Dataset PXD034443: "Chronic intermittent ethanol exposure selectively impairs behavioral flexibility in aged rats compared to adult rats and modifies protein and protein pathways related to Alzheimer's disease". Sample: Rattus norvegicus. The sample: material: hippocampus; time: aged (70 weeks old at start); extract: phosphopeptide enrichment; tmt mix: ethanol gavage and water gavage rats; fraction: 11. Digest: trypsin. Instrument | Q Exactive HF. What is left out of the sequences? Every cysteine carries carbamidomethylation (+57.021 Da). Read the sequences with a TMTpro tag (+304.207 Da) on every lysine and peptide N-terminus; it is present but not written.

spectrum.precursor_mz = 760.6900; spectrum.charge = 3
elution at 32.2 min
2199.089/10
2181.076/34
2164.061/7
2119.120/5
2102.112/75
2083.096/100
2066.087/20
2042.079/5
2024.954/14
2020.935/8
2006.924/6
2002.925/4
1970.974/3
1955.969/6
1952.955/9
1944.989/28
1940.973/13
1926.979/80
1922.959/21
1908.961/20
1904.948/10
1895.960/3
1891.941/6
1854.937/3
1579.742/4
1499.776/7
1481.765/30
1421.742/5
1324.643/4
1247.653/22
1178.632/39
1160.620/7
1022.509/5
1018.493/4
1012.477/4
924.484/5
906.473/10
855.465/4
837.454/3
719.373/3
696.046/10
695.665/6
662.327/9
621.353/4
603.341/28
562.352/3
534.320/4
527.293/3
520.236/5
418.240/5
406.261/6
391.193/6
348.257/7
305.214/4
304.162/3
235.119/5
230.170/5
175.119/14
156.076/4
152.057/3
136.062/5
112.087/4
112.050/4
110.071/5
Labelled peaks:
y1	175.119
y2	304.162
y3	391.193
y4	520.236
y7	1178.632
y10	1579.742
b1	406.261
b2	534.320
y7-H2O	1160.620
y8-H3PO4	1247.653
y10-H3PO4	1481.765
b3-H3PO4	603.341
b5-H3PO4	837.454
immonium H	110.071
immonium R-NH3	112.087
whole tag	305.214
What it could be:
1. TQS[Phospho]PHS[Phospho]PKEESER - 0.99
Calculated monoisotopic mass: 2279.0482 Da; Mass error: +0.0 ppm; Intensity explained: 23%; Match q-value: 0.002; Precursor neutral mass: 2279.048 Da; Stretches of unproven order: P4-S6, P7-E9